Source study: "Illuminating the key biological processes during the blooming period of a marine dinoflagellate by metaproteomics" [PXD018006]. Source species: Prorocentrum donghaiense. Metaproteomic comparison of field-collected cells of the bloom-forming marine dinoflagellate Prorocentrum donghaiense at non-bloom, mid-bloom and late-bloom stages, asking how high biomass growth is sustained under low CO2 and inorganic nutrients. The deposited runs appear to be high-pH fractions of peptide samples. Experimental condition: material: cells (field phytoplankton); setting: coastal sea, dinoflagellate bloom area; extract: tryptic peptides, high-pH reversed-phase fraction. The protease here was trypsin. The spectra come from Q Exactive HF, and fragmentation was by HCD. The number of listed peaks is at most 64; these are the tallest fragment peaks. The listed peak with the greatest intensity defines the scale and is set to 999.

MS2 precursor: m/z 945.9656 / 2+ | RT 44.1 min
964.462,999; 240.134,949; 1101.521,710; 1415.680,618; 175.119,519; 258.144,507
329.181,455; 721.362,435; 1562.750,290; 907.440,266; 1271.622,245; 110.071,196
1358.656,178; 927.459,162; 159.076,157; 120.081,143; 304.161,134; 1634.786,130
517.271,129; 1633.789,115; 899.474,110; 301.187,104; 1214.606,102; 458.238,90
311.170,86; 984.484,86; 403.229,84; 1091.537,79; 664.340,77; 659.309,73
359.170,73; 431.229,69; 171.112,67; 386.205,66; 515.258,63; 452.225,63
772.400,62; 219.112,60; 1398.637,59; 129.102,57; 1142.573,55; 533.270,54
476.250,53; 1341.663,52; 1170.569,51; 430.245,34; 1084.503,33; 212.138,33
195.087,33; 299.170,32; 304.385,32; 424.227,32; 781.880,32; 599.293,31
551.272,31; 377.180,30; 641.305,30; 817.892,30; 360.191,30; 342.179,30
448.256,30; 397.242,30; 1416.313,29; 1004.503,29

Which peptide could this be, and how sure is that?
GTVAFGSGLHGWGFNVER (prob. 99%)

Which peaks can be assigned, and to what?
110.071 (H immonium), 120.081 (F immonium), 159.076 (b2), 171.112 (int. VA), 175.119 (y1), 195.087 (int. HG), 219.112 (int. AF), 240.134 (b3-H2O), 258.144 (b3), 301.187 (a4), 304.161 (y2), 311.170 (b4-H2O), 329.181 (b4), 386.205 (y3-NH3), 403.229 (y3), 448.256 (a5), 458.238 (b5-H2O), 476.250 (b5), 515.258 (b6-H2O), 517.271 (y4), 533.270 (b6), 599.293 (y10-NH3^2), 659.309 (b8-H2O), 664.340 (y5), 721.362 (y6), 772.400 (b9-H2O), 781.880 (y14^2), 899.474 (a10), 907.440 (y7), 927.459 (b10), 964.462 (y8), 984.484 (b11), 1084.503 (y9-NH3), 1101.521 (y9), 1142.573 (a12), 1170.569 (b12), 1214.606 (y10), 1271.622 (y11), 1358.656 (y12), 1415.680 (y13), 1562.750 (y14), 1633.789 (y15), 1634.786 (y15 isotope)

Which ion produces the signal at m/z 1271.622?
The peak at m/z 1271.622 belongs to y11, i.e. the last 11 residues (GLHGWGFNVER), charge 1+.

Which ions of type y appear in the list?
y1, y2, y3, y4, y5, y6, y7, y8, y9, y10, y11, y12, y13, y14 and y15.